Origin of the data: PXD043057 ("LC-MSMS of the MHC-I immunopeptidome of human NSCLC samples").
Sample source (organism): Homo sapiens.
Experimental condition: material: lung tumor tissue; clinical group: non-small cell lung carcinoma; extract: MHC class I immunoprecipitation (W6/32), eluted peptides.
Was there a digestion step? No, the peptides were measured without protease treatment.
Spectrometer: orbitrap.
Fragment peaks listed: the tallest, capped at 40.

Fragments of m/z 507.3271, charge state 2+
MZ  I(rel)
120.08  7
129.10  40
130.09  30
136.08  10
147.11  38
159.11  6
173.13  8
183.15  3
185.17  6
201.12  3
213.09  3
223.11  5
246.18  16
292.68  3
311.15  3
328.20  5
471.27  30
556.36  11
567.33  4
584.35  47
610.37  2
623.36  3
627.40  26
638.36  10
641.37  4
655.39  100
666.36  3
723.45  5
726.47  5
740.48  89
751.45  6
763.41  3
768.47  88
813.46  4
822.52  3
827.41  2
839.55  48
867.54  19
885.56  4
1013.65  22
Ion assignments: 147.11 is y1 +K, 246.18 is y2 +V, 471.27 is b4, 584.35 is b5 +L, 292.68 is b5^2+, 655.39 is b6 +A, 328.20 is b6^2+, 768.47 is b7 +L, 867.54 is b8 +V, 129.10 is y1-H2O, 130.09 is y1-NH3, 567.33 is b5-NH3, 638.36 is b6-NH3, 751.45 is b7-NH3, 556.36 is a5, 627.40 is a6, 740.48 is a7, 839.55 is a8, 1013.65 is parent, 173.13 is internal LS-CO, 201.12 is internal LS
Top hit: RLSNLALVK
ID confidence: 0.99
Other contenders: none
Precursor error: +0.3 ppm; Intensity explained: 89%; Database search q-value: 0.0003; Protein match: Programmed cell death protein 5 (PDCD5, O14737); Residues: 55-63; Organism: Homo sapiens; Order taken from the database: R1-N4